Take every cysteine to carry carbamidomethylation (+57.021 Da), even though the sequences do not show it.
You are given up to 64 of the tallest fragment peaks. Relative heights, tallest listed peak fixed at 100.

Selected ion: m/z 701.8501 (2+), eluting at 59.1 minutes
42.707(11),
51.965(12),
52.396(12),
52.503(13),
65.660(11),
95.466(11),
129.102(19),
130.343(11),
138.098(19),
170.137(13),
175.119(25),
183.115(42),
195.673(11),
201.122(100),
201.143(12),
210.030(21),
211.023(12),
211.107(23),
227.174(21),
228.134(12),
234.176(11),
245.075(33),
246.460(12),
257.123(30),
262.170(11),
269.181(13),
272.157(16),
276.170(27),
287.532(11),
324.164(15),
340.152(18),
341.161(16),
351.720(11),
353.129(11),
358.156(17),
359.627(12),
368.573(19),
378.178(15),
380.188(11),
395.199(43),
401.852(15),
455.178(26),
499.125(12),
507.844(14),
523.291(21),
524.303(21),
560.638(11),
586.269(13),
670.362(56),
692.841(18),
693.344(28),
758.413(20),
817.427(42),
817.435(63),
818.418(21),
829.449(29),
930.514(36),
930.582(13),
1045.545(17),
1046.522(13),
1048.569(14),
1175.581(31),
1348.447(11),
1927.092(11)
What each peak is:
- 175.12: y1
- 395.20: y3
- 523.29: y4
- 670.36: y5
- 817.44: y6
- 930.51: y7
- 1045.55: y8
- 358.16: b3
- 586.27: b5
- 378.18: y3-NH3
- 211.11: b2-H2O
- 340.15: b3-H2O
- 455.18: b4-H2O
- 201.12: a2
- 692.84: precursor-H2O++
- 693.34: precursor-NH3++
Putative peptide: EVEDLFFKYGR
Confidence: high
Monoisotopic mass: 1401.6929 Da
Backbone bonds with an ion: 7 of 10
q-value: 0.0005
Protein: RRM domain-containing protein (CHLRE_01g026450v5, A8HQ72)
Species: Chlamydomonas reinhardtii
Measured neutral mass: 1401.686 Da
Residues whose order the peaks leave open: E1-E3, Y9-G10

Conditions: Sampled organism(s): Chlamydomonas reinhardtii. The study examines how the green alga Chlamydomonas reinhardtii adapts to moderate salt stress, which raises neutral lipid content without slowing growth. Exponential-phase cultures were given 0.1 M NaCl or plain TAP medium for 24 hours, and the nuclear proteome was compared in three biological replicates per condition. Nuclei isolated and nuclear proteins extracted (CelLytic PN kit); DTT reduction, iodoacetamide alkylation, trypsin digestion, C18 STAGE-tip desalting; nanoLC (Acquity, BEH130 C18, 85 min gradient) with CaptiveSpray on a Q-TOF maXis 3G, LC-MS/MS. The sample was digested using trypsin. Acquired on maXis.